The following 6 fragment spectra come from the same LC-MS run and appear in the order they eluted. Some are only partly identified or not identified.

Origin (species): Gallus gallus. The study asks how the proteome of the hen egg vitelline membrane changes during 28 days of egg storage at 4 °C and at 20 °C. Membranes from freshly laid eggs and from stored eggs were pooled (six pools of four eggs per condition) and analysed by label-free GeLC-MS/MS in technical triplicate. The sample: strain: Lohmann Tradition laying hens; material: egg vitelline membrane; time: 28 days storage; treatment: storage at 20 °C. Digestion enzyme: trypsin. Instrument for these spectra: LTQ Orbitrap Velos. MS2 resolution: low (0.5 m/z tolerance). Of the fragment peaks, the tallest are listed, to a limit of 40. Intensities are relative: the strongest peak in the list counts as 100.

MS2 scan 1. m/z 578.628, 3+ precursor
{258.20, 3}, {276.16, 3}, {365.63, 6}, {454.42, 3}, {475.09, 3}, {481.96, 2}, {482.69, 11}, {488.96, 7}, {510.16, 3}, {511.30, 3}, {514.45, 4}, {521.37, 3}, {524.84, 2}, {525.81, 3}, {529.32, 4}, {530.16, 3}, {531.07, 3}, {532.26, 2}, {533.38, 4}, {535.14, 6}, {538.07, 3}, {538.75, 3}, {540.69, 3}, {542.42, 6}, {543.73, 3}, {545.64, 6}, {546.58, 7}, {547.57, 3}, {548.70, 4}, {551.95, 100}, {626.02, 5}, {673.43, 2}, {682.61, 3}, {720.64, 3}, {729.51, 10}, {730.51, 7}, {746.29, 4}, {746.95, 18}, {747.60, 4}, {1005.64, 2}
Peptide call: IQEIATDPGAE(cam)KNYK
ID confidence: 0.15
Alternative assignments: IQEIATDPGAEK(cam)NYK [0.15]; something else [0.70]
Observed mass: 1732.862 Da
Peak assignments (best match): 482.69: y8++; 551.95: y4; 626.02: y11++; 682.61: y12++; 746.95: y13++

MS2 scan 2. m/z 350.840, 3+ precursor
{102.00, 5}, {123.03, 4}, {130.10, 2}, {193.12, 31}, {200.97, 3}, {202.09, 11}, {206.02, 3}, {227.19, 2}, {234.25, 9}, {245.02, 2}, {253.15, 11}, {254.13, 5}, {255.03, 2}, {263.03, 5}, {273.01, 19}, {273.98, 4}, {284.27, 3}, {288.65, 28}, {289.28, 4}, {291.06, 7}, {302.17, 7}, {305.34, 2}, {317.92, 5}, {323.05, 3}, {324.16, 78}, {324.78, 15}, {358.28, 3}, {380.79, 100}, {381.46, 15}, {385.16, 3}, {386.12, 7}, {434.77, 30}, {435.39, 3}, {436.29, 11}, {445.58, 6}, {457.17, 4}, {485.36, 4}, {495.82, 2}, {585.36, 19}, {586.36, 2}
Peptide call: EC(cam)LTTRNR as its M+1 isotope
ID confidence: 0.90
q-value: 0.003 | Observed mass: 1049.498 Da (M+1 peak)
Peak assignments: 102.00: a1; 202.09: b3++; 289.28: y2; 324.16: y5++; 380.79: y6++; 381.46: b6++; 385.16: b3-H2O

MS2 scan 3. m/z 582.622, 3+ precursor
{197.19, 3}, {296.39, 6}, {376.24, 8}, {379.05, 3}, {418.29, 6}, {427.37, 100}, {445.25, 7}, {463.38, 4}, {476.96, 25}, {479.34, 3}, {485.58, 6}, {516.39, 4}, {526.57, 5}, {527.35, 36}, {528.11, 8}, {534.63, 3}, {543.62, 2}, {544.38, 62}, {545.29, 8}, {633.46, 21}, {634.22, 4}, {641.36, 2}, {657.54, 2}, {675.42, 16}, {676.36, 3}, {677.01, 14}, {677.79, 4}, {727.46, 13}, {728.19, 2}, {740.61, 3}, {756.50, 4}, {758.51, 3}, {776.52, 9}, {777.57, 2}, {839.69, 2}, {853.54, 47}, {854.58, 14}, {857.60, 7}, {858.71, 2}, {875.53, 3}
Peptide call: EYTSVITVPN(deam)GGHWGK
ID confidence: 0.85
Alternative assignments: something else [0.15]
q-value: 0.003 | Source protein: Vitelline membrane outer layer protein 1 (VMO1, P41366) | Observed mass: 1744.844 Da
Peak assignments: 376.24: b3-H2O; 427.37: y8++; 463.38: b4-H2O; 476.96: y9++; 527.35: y4; 544.38: b10-H2O++; 633.46: y12++; 641.36: y6; 675.42: b6-H2O; 676.36: b6-H2O M+1; 677.01: y13++; 727.46: y14++; 756.50: y7; 776.52: b7-H2O; 777.57: b7-H2O M+1; 853.54: y8; 854.58: y8 M+1; 875.53: b8-H2O

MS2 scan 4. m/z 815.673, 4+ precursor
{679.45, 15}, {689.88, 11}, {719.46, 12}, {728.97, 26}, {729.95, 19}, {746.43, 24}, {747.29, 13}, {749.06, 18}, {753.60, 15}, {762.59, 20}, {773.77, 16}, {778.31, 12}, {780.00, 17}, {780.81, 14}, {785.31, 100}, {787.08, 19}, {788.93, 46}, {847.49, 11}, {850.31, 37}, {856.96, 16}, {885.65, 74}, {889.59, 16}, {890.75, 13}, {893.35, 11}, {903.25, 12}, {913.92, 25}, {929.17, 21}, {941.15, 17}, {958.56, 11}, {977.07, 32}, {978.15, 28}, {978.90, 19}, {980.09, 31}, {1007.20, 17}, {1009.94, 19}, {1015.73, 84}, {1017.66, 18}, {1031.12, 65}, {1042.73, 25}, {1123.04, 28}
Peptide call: AVAGSHPVAVQC(cam)QE(cam)AQLVVTVHRDLFGTGR
ID confidence: 0.35
Alternative assignments: something else [0.65]
Observed mass: 3258.663 Da
Peak assignments: 719.46: b8; 746.43: b14++; 889.59: b10; 1017.66: b11

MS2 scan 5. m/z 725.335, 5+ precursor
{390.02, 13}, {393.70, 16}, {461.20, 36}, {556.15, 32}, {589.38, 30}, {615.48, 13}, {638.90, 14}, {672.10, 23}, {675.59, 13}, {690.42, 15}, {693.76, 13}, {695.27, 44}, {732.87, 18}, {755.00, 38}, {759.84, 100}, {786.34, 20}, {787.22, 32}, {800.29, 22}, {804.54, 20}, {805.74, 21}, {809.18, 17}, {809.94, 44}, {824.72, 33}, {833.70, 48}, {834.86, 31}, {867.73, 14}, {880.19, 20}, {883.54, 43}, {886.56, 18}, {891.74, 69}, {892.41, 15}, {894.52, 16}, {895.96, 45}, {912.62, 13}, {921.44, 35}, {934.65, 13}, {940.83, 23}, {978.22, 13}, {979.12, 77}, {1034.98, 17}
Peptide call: HGLDNYRGYSLGNW(diox)VC(cam)AAKFESNFNTQATNR
ID confidence: 0.35
Alternative assignments: something else [0.65]
Observed mass: 3621.639 Da
Peak assignments: 390.02: y3; 461.20: y4; 589.38: y5; 638.90: b11++; 690.42: y6; 804.54: y7; 824.72: b21+++; 833.70: b14++; 891.74: b23+++

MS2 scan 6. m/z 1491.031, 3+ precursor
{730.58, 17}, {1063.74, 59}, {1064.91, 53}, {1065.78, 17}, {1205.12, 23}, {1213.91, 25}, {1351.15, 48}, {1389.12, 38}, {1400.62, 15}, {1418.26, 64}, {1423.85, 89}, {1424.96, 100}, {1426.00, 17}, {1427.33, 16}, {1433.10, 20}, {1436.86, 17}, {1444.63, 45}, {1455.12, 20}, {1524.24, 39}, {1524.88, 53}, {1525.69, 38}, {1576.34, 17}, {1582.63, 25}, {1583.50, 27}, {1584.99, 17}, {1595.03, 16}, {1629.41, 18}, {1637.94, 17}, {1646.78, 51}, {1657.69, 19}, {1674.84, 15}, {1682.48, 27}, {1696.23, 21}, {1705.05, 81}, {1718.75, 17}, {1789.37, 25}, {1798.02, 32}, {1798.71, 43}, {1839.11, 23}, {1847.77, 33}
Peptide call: GYSLGNWVC(cam)AAKFESNFNTQATNRN(deam)TDGSTDYGILQINSR
ID confidence: 0.30
Alternative assignments: GYSLGNWVC(cam)AAKFESNFNTQATN(deam)RNTDGSTDYGILQINSR [0.25]; GYSLGNWVC(cam)AAKFESNFNTQ(deam)ATNRNTDGSTDYGILQINSR [0.10]; GYSLGNWVC(cam)AAKFESN(deam)FNTQATNRNTDGSTDYGILQINSR [0.05]; something else [0.30]
Observed mass: 4470.071 Da
Peak assignments (best match): 730.58: y6; 1063.74: y9; 1213.91: y22++; 1351.15: y36+++; 1389.12: y37+++; 1423.85: y13; 1433.10: b39+++; 1436.86: b13-H2O; 1444.63: y26++; 1524.88: b27++; 1582.63: y28++; 1637.94: y29-H2O++; 1646.78: y29++; 1682.48: y30++; 1696.23: b31-H2O++ or b31-NH3++; 1705.05: b31++; 1798.02: y32++; 1847.77: y33++